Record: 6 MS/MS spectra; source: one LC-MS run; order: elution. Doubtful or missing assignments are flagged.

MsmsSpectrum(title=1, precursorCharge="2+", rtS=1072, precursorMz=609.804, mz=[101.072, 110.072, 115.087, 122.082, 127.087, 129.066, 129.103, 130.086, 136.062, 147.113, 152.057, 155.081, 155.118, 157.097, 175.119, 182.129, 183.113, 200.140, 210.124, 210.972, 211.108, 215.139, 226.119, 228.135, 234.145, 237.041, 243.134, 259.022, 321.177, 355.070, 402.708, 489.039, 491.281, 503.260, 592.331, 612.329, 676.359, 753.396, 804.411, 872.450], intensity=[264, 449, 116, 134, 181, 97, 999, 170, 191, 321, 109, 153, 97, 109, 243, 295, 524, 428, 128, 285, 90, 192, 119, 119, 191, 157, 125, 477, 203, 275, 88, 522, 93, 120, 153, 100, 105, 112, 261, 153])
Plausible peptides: unknown

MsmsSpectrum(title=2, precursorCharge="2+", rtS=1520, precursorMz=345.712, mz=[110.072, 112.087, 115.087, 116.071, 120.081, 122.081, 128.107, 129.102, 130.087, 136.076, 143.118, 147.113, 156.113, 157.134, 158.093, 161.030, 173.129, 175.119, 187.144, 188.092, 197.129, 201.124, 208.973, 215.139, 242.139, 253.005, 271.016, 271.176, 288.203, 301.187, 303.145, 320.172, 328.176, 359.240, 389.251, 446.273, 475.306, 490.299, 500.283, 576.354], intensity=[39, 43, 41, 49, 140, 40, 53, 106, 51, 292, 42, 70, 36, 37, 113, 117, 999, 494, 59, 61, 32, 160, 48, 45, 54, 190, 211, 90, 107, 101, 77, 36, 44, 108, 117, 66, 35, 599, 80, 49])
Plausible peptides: unidentified

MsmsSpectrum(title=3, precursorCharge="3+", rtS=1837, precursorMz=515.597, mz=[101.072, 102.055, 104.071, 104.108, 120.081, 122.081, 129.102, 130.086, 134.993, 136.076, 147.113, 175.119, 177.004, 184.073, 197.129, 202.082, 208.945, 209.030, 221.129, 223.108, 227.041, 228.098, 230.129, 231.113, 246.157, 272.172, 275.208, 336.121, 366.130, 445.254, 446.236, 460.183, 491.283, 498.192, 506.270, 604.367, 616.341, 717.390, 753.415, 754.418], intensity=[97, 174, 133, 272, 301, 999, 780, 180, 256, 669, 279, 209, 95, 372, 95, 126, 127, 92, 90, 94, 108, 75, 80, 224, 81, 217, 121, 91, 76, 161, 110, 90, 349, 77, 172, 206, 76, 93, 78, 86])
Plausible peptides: no confident match

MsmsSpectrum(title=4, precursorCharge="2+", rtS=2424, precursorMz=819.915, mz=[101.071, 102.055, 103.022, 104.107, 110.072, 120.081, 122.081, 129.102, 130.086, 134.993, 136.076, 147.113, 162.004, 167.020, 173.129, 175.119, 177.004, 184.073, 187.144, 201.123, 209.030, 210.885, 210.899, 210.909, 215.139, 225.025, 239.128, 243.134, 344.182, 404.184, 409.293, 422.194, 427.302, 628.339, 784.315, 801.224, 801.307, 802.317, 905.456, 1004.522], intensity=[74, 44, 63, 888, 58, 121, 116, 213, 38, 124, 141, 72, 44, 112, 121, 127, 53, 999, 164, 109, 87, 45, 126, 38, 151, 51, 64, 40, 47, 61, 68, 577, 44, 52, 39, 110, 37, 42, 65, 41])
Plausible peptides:
* TLEYQVSSGVEEVAK | good, 85%
Formula: C71H115N17O27
Calculated mass: 1637.8148 Da
Stretches of unproven order: T1-L2, Y4-Q5, S7-A14
What each peak is: Imm-Q (101.071), Imm-E (102.055), y1-H2O (129.102), y1-NH3 (130.086), Imm-Y (136.076), y1 (147.113), a2 (187.144), y2-NH3 (201.123), b2 (215.139), b3 (344.182), y9 (905.456), y10 (1004.522)

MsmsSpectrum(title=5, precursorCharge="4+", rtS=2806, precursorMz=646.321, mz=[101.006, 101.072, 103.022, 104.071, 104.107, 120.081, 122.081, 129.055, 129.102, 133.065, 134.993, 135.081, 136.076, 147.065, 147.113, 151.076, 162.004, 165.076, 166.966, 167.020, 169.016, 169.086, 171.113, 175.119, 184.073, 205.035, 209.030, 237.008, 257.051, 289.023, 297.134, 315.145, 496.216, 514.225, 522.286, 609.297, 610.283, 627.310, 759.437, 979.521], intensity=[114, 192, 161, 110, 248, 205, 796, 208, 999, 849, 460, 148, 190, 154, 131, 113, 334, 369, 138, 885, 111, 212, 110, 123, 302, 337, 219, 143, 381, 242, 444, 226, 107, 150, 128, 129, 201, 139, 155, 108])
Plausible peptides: no peptide assigned

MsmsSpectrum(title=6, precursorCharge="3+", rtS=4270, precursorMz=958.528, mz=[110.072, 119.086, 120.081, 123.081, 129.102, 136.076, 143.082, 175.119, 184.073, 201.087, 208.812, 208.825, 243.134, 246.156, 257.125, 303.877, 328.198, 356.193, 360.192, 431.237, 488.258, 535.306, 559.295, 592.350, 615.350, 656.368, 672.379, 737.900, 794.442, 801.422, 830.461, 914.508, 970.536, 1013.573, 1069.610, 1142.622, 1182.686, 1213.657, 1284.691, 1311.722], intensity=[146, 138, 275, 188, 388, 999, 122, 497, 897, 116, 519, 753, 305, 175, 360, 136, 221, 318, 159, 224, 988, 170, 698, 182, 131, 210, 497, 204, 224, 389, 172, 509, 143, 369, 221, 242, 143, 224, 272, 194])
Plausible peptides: not identified

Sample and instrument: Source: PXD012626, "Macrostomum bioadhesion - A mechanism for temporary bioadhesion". The sample was obtained from Macrostomum lignano. Experimental condition: strain: DV1. Protease: trypsin. Peptides were fragmented with HCD and the spectra were recorded on Q Exactive.